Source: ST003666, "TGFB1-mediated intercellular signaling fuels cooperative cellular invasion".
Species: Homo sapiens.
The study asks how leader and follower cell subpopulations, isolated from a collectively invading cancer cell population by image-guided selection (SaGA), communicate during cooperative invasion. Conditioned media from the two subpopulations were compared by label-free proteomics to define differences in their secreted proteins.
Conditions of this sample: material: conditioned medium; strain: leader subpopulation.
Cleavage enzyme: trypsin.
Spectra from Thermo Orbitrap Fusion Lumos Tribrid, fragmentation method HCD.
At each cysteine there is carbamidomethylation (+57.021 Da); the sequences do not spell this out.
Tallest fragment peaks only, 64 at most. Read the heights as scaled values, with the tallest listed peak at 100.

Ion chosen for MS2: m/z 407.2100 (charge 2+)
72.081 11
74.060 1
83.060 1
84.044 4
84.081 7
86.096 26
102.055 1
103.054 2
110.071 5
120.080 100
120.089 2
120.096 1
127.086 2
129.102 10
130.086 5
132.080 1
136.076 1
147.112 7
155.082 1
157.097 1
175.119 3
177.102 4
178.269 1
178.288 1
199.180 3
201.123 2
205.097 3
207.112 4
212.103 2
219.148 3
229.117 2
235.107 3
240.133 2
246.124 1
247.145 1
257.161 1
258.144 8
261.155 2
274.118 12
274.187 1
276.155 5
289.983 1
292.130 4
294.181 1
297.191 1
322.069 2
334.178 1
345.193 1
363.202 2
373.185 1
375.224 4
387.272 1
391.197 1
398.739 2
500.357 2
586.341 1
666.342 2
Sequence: FGSFVEK (confidence 99%)
Mods: none
Precursor error: -1.7 ppm
Intensity explained: 72%
Bond coverage: 6 of 6
Order not fixed by the main ion series: none
Peak annotations: immonium V at 72.081; immonium E-H2O at 84.044; immonium K-NH3 at 84.081; immonium E at 102.055; immonium F at 120.080; y1-H2O+ at 129.102; y1-NH3+ at 130.086; y1+ at 147.112; a2+ at 177.102; internal-VE-CO at 201.123; b2+ at 205.097; internal-SF-CO at 207.112; internal-FV-CO at 219.148; internal-VE at 229.117; internal-SF at 235.107; internal-FV at 247.145; y2-H2O+ at 258.144; b3-H2O+ at 274.118; y2+ at 276.155; b3+ at 292.130; y3+ at 375.224; internal-GSFV at 391.197; y6+ at 666.342